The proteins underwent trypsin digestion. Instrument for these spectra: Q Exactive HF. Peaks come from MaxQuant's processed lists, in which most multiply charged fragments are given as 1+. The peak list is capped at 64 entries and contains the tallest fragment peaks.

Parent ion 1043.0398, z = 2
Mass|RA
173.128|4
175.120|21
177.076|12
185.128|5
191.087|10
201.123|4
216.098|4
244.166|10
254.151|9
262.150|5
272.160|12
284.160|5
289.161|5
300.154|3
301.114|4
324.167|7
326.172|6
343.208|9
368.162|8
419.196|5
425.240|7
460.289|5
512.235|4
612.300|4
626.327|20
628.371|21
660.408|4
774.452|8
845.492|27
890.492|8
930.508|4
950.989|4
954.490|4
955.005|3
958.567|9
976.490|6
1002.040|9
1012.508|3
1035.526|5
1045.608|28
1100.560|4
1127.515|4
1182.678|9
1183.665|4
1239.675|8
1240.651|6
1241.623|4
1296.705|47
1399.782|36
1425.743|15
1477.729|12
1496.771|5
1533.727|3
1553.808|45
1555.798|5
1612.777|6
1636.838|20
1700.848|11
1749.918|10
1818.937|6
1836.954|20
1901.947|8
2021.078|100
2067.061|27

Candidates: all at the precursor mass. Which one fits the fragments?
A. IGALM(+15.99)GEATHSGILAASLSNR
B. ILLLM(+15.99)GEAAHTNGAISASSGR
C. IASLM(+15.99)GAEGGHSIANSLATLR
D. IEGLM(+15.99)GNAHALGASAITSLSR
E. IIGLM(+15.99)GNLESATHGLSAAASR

C, that is, IASLM(+15.99)GAEGGHSIANSLATLR.

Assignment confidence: 0.99
Explained peaks:
- 175.12: y1
- 185.13: b2
- 244.17: a3
- 254.15: b3-H2O
- 272.16: b3
- 419.20: internal-ASLM(+15.99)
- 460.29: y4
- 660.41: y6
- 774.45: y7
- 845.49: y8
- 950.99: y19^2+
- 958.57: y9
- 976.49: b11-CH4SO
- 1045.61: y10
- 1127.52: b12
- 1182.68: y11
- 1239.68: y12
- 1296.71: y13
- 1425.74: y14
- 1496.77: y15
- 1553.81: y16
- 1636.84: y17-CH4SO
- 1700.85: y17
- 1836.95: y19-CH4SO